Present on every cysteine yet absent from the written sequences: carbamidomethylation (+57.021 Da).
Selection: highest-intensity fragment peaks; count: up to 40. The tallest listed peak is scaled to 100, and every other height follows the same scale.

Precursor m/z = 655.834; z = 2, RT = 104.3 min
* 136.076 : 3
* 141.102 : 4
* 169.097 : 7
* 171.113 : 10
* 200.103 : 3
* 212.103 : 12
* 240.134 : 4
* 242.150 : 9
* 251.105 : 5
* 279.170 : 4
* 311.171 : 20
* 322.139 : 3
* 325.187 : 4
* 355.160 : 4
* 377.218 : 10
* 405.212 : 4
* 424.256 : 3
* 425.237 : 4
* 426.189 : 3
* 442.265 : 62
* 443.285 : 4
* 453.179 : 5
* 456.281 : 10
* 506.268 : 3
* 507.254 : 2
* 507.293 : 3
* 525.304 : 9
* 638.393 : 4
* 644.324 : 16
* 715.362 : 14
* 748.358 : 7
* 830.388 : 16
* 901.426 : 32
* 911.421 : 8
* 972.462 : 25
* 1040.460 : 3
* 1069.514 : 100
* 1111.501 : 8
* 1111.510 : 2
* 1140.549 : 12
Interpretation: VAAPAADAPAAEEK, secure
Modified residues: none; Backbone bonds with an ion: 7 of 13; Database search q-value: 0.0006; Cleavage: one end was not made by the enzyme
Fragment annotation:
ion	m/z
internal AP-CO	141.102
internal AP	169.097
b2	171.113
internal AAP	240.134
b3	242.150
internal AAPA	311.171
internal PAAD	355.160
y6	644.324
y7	715.362
y8	830.388
y9	901.426
y10	972.462
y11	1069.514
y12	1140.549

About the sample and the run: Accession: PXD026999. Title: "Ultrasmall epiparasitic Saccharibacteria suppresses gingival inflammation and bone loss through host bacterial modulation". The biological source of the sample is Schaalia odontolytica. Experimental condition: material: cell wall; medium: brain heart infusion (BHI) broth; time: 24 h growth; extract: mutanolysin-released cell wall proteins. Digestion: trypsin. Note that the instrument was Orbitrap Fusion.